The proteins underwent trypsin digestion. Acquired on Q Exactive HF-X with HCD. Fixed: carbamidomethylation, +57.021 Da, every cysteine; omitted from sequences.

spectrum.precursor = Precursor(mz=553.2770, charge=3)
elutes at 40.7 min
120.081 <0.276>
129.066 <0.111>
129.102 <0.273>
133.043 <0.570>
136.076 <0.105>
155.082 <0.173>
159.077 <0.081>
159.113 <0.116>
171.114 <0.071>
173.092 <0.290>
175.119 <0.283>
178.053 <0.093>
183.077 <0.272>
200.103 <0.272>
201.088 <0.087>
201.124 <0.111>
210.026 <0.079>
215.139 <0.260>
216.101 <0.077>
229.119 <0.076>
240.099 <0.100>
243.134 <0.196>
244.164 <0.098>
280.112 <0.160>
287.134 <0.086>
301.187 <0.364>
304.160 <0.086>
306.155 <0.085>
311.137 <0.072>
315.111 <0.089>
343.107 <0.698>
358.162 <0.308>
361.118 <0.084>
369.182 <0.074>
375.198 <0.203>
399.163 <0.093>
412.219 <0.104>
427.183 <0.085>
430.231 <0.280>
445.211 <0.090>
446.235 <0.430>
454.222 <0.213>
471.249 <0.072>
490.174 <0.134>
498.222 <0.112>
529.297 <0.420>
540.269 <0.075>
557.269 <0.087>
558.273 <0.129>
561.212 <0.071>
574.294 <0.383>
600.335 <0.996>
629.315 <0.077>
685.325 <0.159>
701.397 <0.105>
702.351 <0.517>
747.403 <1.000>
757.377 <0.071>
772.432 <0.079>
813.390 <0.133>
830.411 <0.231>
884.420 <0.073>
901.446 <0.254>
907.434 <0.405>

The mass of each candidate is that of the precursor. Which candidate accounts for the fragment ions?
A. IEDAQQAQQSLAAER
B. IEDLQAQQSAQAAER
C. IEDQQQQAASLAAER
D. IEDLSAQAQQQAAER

Best fit: D
The number of matched b and y ions is 8 for A, 8 for B, 6 for C and 14 for D.

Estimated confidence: confident
Identified fragments:
702.351 y6+
446.235 y4+
574.294 y5+
358.162 b3+
175.119 y1+
215.139 a2+
901.446 y8+
830.411 y7+
375.198 y3+
243.134 b2+
685.325 y6-NH3+
813.390 y7-NH3+
558.273 b5+
557.269 y5-NH3+
304.160 y2+
287.134 y2-NH3+
629.315 b6+
540.269 b5-H2O+
884.420 y8-NH3+
471.249 b4+
757.377 b7+
Apparently also in the isolation window: EACFAVEGPK (2+), giving b2+ 201.088, y2+ 244.164, y3+ 301.187, b3+ 361.118, y4+ 430.231, y5+ 529.297, y6+ 600.335, y7+ 747.403, y8+ 907.434